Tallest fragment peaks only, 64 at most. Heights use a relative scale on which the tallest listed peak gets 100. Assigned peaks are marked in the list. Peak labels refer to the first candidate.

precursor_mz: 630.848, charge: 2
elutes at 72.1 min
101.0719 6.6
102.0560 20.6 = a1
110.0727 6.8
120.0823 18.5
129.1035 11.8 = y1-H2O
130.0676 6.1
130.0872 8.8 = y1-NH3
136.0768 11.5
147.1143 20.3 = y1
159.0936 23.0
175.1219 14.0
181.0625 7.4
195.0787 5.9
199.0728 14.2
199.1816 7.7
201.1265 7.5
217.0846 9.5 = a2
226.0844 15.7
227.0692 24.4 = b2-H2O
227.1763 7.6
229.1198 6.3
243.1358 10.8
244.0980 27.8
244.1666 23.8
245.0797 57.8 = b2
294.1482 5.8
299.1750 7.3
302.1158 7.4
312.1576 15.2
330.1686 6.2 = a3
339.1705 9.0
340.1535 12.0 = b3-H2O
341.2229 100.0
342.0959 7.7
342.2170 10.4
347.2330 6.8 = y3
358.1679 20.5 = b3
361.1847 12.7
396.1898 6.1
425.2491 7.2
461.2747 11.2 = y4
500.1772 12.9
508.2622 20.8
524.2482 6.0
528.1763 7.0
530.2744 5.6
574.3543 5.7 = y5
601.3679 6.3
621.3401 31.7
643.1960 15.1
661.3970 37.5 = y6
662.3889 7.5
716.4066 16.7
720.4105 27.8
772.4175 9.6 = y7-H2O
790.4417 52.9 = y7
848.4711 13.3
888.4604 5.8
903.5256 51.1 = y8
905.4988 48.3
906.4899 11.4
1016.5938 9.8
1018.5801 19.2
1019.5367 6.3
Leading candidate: EDILESINSIK (high)
Monoisotopic mass: 1259.6609 Da
Share of listed intensity explained: 35%
Backbone bonds with an ion: 8 of 10
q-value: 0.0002
Protein match: Transmembrane emp24 domain-containing protein 5 (TMED5, Q9Y3A6)
Protein positions: 154-164
Taxon: Homo sapiens
Specificity: one end was not made by the enzyme

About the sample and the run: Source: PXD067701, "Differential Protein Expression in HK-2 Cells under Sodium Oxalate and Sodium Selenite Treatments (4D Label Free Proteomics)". Sample: Homo sapiens. Conditions of this sample: strain: HK-2; material: cells. Peptides were produced with trypsin as the protease. Data were collected with HCD fragmentation on Q Exactive.